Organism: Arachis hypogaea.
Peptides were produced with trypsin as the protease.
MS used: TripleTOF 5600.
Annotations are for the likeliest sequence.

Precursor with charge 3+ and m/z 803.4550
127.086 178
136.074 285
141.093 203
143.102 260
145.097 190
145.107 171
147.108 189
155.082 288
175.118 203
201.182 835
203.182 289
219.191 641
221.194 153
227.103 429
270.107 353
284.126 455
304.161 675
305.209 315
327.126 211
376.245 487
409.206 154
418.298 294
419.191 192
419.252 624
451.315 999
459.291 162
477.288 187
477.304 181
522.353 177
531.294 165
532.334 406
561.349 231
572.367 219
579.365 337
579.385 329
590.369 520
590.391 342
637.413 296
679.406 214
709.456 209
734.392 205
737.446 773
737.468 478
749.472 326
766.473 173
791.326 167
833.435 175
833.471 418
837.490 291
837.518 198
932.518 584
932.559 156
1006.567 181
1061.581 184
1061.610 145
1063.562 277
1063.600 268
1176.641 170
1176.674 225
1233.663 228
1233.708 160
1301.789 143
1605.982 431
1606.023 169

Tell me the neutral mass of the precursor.
2407.343 Da = 3 × (m/z − 1.00728).

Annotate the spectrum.
451.32: y1
522.35: y2
579.39: y3
749.47: y5
418.30: b1
734.39: b5
833.47: b6
932.52: b7
1061.58: b8
572.37: y9-H2O++
305.21: tag ion

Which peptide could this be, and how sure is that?
[iTRAQ8plex]-LGDGSVVEADTVIVGIGAK[iTRAQ8plex]
Chance of being right: 90%
Close rivals: none found

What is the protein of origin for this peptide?
monodehydroascorbate reductase (NADH) (Ahy_B03g064228, A0A444ZZ66), residues 297 to 315 (not unique: other genes encoding it, 1).

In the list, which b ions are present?
b1, b5, b6, b7 and b8.